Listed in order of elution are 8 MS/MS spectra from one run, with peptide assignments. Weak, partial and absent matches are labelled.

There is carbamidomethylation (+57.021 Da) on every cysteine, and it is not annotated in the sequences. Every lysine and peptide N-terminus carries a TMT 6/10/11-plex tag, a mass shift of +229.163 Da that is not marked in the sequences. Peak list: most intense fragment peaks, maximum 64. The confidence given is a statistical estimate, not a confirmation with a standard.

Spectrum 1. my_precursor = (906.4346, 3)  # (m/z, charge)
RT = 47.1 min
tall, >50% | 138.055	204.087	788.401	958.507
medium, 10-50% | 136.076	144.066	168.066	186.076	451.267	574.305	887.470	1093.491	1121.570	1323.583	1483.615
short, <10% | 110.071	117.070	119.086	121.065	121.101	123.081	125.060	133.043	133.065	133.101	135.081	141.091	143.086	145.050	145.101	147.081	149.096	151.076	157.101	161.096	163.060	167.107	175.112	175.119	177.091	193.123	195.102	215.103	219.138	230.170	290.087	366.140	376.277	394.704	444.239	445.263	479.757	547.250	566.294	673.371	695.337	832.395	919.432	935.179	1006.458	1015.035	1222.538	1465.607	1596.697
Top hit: SQEVDVAYICTESSSHEDYIR, confident, 99%
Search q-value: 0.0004
Observed mass: 2716.282 Da
Fragment assignments:
* 110.071 = immonium H
* 133.043 = immonium C(cam)
* 136.076 = immonium Y
* 175.119 = y1
* 215.103 = int(VD)
* 230.170 = tag ion
* 445.263 = b2
* 451.267 = y3
* 547.250 = y9++
* 566.294 = y4
* 574.305 = b3
* 673.371 = b4
* 695.337 = y5
* 788.401 = b5
* 832.395 = y6
* 887.470 = b6
* 919.432 = y7
* 958.507 = b7
* 1006.458 = y8
* 1093.491 = y9
* 1121.570 = b8
* 1222.538 = y10
* 1323.583 = y11
* 1465.607 = y12-H2O
* 1483.615 = y12
* 1596.697 = y13

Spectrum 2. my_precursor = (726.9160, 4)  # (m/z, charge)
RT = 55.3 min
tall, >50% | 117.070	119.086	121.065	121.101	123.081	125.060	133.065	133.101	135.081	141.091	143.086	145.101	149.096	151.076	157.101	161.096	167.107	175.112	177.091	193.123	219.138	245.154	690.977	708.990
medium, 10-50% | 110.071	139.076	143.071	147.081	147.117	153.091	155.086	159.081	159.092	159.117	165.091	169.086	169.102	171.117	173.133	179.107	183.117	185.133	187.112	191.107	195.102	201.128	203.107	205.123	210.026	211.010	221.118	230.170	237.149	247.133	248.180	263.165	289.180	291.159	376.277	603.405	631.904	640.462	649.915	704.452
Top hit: IVVVWVGTNNHSHTAEQVTGGIK, possible, 60%; alternatively SGRFGGNPVHLISNVYGRSTSLK, unlikely, 10%; alternatively another sequence or form, unlikely, 30%
The fragments do not clearly separate these candidates.
Observed mass: 2903.635 Da
Fragment assignments for the leading candidate:
* 110.071 = immonium H
* 159.092 = immonium W
* 230.170 = tag ion
* 376.277 = y1
* 603.405 = y4
* 640.462 = b4
* 704.452 = y5

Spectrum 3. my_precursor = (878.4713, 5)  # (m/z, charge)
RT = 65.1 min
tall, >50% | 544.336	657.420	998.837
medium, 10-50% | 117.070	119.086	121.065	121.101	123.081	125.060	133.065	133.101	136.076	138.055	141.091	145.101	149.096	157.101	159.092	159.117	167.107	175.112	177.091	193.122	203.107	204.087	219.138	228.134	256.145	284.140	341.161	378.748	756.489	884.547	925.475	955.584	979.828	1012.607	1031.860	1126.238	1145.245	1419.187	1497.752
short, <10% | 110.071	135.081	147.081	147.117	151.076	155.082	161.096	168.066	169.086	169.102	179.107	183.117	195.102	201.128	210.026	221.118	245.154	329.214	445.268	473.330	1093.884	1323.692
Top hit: AGSVLVQAGPWVGYEQANCKGEQFVFEKGEYPR, probable, 90%
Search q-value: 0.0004
Observed mass: 4387.320 Da
Fragment assignments:
* 136.076 = immonium Y
* 155.082 = int(GP)
* 159.092 = immonium W
* 228.134 = int(VQ)
* 256.145 = int(PW-CO)
* 284.140 = int(PW)
* 341.161 = int(GPW)
* 445.268 = b3
* 544.336 = b4
* 657.420 = b5
* 756.489 = b6
* 884.547 = b7
* 925.475 = y19+++
* 955.584 = b8
* 979.828 = y20+++
* 998.837 = y21+++
* 1012.607 = b9
* 1031.860 = y22+++
* 1093.884 = y23+++
* 1126.238 = y24+++
* 1145.245 = y25+++
* 1497.752 = y21++

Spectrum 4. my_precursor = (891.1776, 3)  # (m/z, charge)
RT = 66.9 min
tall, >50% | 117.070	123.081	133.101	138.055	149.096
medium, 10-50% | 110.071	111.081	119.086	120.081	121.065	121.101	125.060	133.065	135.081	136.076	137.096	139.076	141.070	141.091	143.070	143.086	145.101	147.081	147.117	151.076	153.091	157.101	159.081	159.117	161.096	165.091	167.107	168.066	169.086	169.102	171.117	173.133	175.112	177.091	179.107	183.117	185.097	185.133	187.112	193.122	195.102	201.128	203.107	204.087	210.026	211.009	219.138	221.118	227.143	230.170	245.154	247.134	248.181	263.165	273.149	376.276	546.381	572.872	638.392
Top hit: KIETITMIYDCEGLGLK, probable, 90%
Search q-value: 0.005
Observed mass: 2670.511 Da
Fragment assignments:
* 136.076 = immonium Y
* 230.170 = tag ion
* 376.276 = y1
* 546.381 = y3
* 572.872 = b6++
* 638.392 = b7++

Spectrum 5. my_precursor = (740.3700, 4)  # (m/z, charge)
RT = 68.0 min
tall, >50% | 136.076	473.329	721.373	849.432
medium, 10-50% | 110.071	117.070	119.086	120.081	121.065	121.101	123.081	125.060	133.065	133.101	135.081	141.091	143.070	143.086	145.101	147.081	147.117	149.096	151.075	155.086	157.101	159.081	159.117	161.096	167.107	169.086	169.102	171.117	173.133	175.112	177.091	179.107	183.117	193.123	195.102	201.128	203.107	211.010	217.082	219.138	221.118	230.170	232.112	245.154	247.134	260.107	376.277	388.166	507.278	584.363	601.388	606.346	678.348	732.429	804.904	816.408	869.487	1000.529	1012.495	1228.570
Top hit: NYVDQYSEVCVQMLMHMQPK, confident, 99%
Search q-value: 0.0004
Observed mass: 2957.451 Da
Fragment assignments:
* 110.071 = immonium H
* 136.076 = immonium Y
* 217.082 = int(SE)
* 230.170 = tag ion
* 232.112 = int(VC-CO)
* 260.107 = int(VC)
* 376.277 = y1
* 388.166 = int(CVQ)
* 473.329 = y2
* 507.278 = b2
* 584.363 = y3-NH3
* 601.388 = y3
* 606.346 = b3
* 678.348 = y9-NH3++
* 721.373 = b4
* 732.429 = y4
* 816.408 = y11++
* 849.432 = b5
* 869.487 = y5
* 1000.529 = y6
* 1012.495 = b6
* 1228.570 = b8

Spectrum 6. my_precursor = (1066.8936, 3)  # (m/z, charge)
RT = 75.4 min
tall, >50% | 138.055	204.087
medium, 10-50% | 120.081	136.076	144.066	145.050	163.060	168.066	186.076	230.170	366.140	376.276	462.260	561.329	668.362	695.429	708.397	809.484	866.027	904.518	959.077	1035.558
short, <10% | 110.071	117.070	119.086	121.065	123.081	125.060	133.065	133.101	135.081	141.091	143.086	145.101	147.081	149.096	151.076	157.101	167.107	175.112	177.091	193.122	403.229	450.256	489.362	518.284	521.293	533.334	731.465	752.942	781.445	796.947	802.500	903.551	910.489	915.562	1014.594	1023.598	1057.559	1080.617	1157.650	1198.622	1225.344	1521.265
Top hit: GYAFIEFASFEDAKEALNSCNK, probable, 90%
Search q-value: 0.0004
Observed mass: 3197.659 Da
Fragment assignments:
* 120.081 = immonium F
* 136.076 = immonium Y
* 230.170 = tag ion
* 376.276 = y1
* 450.256 = b2
* 521.293 = b3
* 668.362 = b4
* 781.445 = b5
* 796.947 = y10++
* 910.489 = b6
* 1057.559 = b7

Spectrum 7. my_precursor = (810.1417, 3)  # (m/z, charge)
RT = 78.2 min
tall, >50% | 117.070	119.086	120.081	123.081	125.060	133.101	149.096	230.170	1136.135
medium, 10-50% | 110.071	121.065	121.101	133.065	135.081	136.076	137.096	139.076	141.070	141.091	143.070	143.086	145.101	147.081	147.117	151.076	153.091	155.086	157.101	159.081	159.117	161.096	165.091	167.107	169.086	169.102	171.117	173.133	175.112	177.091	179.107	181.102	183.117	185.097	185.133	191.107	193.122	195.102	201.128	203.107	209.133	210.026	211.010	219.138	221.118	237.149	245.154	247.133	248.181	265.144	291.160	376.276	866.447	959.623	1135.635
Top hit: YGSSLEFTELLTLVNRK, possible, 60%; alternatively another sequence or form, possible, 40%
Observed mass: 2427.403 Da
Fragment assignments:
* 120.081 = immonium F
* 136.076 = immonium Y
* 230.170 = tag ion
* 376.276 = y1
* 866.447 = b6
* 959.623 = y6

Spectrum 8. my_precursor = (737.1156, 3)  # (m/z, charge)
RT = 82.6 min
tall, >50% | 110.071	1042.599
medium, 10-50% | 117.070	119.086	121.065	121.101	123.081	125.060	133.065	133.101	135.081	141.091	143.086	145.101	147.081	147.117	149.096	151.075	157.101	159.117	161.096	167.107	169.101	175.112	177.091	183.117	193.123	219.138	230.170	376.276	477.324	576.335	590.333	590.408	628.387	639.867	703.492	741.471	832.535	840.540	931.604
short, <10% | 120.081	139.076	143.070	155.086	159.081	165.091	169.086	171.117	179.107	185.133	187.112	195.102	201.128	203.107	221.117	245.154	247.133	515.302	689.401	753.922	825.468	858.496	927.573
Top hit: GDILLVSDHVVELLTK, confident, 99%
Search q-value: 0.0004
Observed mass: 2208.325 Da
Fragment assignments:
* 110.071 = immonium H
* 230.170 = tag ion
* 376.276 = y1
* 477.324 = y2
* 515.302 = b3
* 590.333 = b9++
* 590.408 = y3
* 628.387 = b4
* 639.867 = b10++
* 689.401 = b11++
* 703.492 = y4
* 741.471 = b5
* 753.922 = b12++
* 832.535 = y5
* 840.540 = b6
* 927.573 = b7
* 931.604 = y6
* 1042.599 = b8

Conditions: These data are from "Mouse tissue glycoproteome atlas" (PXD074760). The sample under study is from Mus musculus. Recorded for this sample: strain: C57BL/6N; material: small intestine; extract: glycopeptide enriched (ZIC-HILIC); sex: 5 male and 5 female mice plus pooled reference in one TMT set. Peptides were generated by digestion with trypsin. Acquisition: HCD on Orbitrap Exploris 240.